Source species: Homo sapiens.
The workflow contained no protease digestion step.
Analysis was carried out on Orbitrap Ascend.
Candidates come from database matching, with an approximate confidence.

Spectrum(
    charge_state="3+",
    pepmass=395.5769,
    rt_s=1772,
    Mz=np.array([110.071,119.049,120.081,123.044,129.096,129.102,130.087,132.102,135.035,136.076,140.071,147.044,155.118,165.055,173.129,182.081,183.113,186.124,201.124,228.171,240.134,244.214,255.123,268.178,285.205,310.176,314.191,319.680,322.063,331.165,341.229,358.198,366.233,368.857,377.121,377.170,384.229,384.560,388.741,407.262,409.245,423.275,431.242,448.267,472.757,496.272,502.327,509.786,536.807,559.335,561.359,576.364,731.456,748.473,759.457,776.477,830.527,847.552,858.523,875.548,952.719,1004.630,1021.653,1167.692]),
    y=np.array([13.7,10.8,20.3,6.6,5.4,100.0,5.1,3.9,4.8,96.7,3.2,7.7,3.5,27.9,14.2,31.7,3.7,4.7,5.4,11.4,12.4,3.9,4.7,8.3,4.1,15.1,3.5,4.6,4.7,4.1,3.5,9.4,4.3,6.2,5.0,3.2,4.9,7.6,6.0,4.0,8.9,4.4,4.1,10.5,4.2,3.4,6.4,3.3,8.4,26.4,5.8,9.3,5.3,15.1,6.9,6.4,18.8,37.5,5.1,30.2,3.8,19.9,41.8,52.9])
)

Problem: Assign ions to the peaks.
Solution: y1 +Y = 182.081, y2 +K = 310.176, y3 +V = 409.245, b2 +KR = 285.205, b3 +Y = 448.267, b4 +K = 576.364, b6 +SI = 776.477, b6++ = 388.741, b7 +V = 875.548, b8++ +K = 502.327, b2-NH3 = 268.178, b3-NH3 = 431.242, b4-NH3 = 559.335, b6-NH3 = 759.457, b7-NH3 = 858.523, a7 = 847.552, imm. Y = 136.076

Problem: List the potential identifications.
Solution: {"KRYKSIVKY": "very high"}

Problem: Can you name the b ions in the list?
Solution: b2, b3, b4, b6, b7 and b8.

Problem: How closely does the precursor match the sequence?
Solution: Theoretical m/z = 395.5765, thus error = +1.0 ppm.

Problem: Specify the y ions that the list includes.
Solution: y1, y2 and y3.